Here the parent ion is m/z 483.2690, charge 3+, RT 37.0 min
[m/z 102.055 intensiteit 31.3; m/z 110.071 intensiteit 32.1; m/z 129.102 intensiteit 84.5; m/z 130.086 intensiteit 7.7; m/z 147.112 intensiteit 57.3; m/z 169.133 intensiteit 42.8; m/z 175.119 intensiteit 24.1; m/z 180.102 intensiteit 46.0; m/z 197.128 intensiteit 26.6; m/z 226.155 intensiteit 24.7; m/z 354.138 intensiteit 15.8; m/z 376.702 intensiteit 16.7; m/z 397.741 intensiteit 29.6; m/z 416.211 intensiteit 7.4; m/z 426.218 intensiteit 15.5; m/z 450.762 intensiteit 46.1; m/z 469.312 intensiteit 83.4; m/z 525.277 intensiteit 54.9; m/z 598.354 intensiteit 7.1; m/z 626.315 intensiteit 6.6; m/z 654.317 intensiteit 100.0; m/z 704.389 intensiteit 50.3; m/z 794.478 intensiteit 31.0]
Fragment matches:
y1	147.112
y4	469.312
y5	598.354
y7	794.478
y7^2	397.741
b5	525.277
b6	654.317
y1-18	129.102
y1-17	130.086
PV-28 internal	169.133
PV internal	197.128
PK internal	226.155
E immonium	102.055
Candidate: AREPAEPVEPPKK
Est. probability: 90%
Modifications: none
Elemental formula: C64H106N18O20
Mass error: +1.4 ppm
Intensity explained: 69%
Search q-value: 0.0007
Protein match: Peptidase, M23/M37 family (PP_5057, Q88CX3)
Protein positions: 276-288
Stretches of unproven order: A1-A5, P7-V8, P10-K12

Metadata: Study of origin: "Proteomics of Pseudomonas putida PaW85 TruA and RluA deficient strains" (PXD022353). This sample is of Pseudomonas putida KT2440 origin. Sample conditions: strain: PaW85 (KT2440 isogenic); material: whole cells; genotype: wild type; medium: M9 glucose + casamino acids; time: mid-log phase. Cleaved with trypsin. Mass spectrometer: LTQ Orbitrap XL.